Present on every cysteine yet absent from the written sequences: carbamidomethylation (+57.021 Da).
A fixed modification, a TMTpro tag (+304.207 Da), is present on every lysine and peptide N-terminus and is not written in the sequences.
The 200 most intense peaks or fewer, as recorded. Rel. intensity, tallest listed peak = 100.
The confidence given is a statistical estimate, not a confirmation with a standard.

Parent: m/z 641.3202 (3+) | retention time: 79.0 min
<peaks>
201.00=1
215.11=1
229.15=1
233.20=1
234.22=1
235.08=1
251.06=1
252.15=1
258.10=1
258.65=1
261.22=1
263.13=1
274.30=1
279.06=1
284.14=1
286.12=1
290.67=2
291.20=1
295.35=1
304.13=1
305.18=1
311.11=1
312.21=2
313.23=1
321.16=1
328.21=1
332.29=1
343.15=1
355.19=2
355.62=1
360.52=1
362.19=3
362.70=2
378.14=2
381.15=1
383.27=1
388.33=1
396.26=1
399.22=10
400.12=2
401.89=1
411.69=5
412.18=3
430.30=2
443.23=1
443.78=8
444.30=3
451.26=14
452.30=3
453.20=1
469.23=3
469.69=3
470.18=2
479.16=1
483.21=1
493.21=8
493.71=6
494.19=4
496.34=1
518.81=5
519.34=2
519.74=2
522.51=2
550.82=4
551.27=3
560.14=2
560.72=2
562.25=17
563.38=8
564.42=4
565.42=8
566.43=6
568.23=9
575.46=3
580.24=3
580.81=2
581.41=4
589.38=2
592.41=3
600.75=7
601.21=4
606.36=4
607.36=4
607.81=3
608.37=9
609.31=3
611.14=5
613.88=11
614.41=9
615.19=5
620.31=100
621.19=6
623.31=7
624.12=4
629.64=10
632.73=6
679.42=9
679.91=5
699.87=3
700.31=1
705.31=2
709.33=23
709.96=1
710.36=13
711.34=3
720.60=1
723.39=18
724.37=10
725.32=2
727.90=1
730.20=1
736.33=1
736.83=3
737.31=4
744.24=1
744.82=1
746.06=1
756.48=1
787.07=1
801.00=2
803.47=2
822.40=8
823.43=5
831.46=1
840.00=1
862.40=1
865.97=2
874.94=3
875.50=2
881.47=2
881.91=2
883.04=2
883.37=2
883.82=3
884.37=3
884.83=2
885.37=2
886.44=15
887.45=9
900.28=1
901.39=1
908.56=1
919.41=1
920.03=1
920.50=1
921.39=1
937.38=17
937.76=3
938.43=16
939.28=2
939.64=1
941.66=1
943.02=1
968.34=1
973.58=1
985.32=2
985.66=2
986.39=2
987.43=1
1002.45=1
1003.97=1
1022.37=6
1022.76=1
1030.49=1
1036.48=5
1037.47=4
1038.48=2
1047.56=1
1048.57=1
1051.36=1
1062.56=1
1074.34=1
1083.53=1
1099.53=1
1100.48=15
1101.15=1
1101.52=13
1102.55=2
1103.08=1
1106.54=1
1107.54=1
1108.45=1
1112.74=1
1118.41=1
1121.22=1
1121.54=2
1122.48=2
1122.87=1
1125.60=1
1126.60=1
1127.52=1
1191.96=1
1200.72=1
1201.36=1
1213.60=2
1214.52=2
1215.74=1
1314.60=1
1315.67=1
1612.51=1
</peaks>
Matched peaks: y2 +HR 312.21, y3 +S 399.22, y4 +Y 562.25, y5 +F 709.33, y5^2 355.19, y6 +I 822.40, y6^2 411.69, y7 +D 937.38, y7^2 469.23, y8 +V 1036.48, y8^2 518.81, b3 +M[Oxidation]GV 608.37, b4 +D 723.39, b5 +Y 886.44, b6^2 +V 493.21, b7 +D 1100.48, b7^2 550.82, b8^2 +I 607.36, a3 580.24, y3 iso1 400.12, y4 iso1 563.38, b3 iso1 609.31, b4 iso1 724.37, y6 iso1 823.43, b5 iso1 887.45, y8 iso1 1037.47
ID: M[Oxidation]GVDYVDIFYSHR, probability 99%
Formula: C81[13C]7H129N19[15N]2O25S | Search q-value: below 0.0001 | Source protein: Putative ion channel subunit (KY5_5152c, A0A291QED4) | Organism: Streptomyces formicae

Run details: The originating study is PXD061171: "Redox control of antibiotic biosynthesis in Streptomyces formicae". Sample: Streptomyces formicae. Recorded for this sample: material: whole-cell biomass; medium: SFM agar; time: 5 days growth. The proteins were cleaved with trypsin. Fragmentation was carried out by CID, with Orbitrap Eclipse as the instrument. Fragment tolerance: 0.5 m/z.